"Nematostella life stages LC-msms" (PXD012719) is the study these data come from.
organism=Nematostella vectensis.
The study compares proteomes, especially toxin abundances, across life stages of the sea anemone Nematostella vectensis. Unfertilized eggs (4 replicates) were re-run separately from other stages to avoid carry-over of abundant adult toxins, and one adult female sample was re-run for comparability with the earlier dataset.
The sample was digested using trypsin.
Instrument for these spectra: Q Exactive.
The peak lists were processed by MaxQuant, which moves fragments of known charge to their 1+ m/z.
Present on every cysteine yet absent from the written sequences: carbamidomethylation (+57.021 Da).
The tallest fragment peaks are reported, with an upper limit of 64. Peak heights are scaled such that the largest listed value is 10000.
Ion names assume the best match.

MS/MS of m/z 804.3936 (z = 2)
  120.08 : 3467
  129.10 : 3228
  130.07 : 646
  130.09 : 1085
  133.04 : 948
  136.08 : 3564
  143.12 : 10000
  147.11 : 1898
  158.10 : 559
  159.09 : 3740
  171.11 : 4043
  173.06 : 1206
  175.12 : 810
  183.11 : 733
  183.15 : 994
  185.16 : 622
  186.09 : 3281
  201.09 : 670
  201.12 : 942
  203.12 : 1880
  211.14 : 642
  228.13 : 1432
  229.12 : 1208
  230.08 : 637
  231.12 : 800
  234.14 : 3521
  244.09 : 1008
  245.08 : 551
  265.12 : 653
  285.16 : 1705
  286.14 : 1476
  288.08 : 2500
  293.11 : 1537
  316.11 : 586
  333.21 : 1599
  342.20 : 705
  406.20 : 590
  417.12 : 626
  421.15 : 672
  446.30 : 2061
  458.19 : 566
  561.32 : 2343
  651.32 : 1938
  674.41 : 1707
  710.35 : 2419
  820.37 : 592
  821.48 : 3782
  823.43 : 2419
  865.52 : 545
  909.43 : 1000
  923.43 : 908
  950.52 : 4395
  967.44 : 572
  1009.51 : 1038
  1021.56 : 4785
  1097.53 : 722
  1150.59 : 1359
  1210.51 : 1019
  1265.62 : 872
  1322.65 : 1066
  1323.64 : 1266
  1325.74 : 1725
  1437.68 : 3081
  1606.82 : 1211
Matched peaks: 147.11 = y1; 234.14 = y2; 333.21 = y3; 446.30 = y4; 561.32 = y5; 674.41 = y6; 821.48 = y7; 950.52 = y8; 1021.56 = y9; 1150.59 = y10; 1265.62 = y11; 1322.65 = y12; 1437.68 = y13; 171.11 = b2; 286.14 = b3; 458.19 = b5; 129.10 = y1-H2O; 130.09 = y1-NH3; 143.12 = a2; 173.06 = int. DG; 201.09 = int. EA; 201.12 = int. ID-CO; 229.12 = int. ID; 245.08 = int. DE; 288.08 = int. DGD; 316.11 = int. DEA; 342.20 = int. LDL; 417.12 = int. DGDE; 120.08 = imm. F
Proposed sequence: GIDGDEAEFLDLVSK (99%)
Chemical formula: C70H110N16O27
Monoisotopic mass: 1606.7726 Da
Precursor error: +0.0 ppm
Matched intensity: 59%
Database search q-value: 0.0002
Protein match: FAM192A/Fyv6 N-terminal domain-containing protein (NEMVEDRAFT_v1g119244, A7SI62)
Protein's organism: Nematostella vectensis
Neutral mass: 1606.773 Da